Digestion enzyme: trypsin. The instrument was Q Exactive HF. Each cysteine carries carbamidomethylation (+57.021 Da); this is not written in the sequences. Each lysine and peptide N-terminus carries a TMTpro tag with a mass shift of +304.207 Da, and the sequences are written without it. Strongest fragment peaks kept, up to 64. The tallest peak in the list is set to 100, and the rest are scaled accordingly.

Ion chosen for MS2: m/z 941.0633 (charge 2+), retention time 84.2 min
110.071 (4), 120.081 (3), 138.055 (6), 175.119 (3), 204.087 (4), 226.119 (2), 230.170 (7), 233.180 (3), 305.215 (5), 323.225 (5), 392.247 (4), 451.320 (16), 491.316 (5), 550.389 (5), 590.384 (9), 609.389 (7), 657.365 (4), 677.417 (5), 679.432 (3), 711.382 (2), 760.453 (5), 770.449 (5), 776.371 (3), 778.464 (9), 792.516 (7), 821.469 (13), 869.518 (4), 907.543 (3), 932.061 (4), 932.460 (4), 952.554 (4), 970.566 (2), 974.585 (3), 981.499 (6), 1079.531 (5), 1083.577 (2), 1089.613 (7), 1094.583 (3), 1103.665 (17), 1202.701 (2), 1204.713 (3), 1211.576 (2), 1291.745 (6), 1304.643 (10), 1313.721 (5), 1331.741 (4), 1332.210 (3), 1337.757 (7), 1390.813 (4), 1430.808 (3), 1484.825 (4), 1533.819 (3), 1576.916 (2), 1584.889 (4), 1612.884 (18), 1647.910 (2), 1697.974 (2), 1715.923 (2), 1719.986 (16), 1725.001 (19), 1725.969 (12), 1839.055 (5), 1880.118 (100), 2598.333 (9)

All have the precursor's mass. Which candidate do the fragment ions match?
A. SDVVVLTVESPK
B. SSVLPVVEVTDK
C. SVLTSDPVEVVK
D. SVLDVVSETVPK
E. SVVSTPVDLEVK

Candidate E: SVVSTPVDLEVK.

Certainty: 99%
Matched peaks: 305.215 = whole tag, 392.247 = b1, 451.320 = y1, 491.316 = b2, 550.389 = y2, 590.384 = b3, 677.417 = b4, 679.432 = y3, 760.453 = b5-H2O, 778.464 = b5, 792.516 = y4, 907.543 = y5, 932.061 = precursor-H2O++, 974.585 = b7, 1089.613 = b8, 1103.665 = y7, 1202.701 = b9, 1204.713 = y8, 1291.745 = y9, 1313.721 = b10-H2O, 1331.741 = b10, 1390.813 = y10, 1430.808 = b11
Likely co-fragmented peptide: DLKQEDFQLLCPDGTK, 3+, precursor 940.52. Ions: 609.389 = y3, 821.469 = y5, 981.499 = y6, 1094.583 = y7, 1337.757 = b6, 1484.825 = b7, 1612.884 = b8, 1725.969 = b9, 1839.055 = b10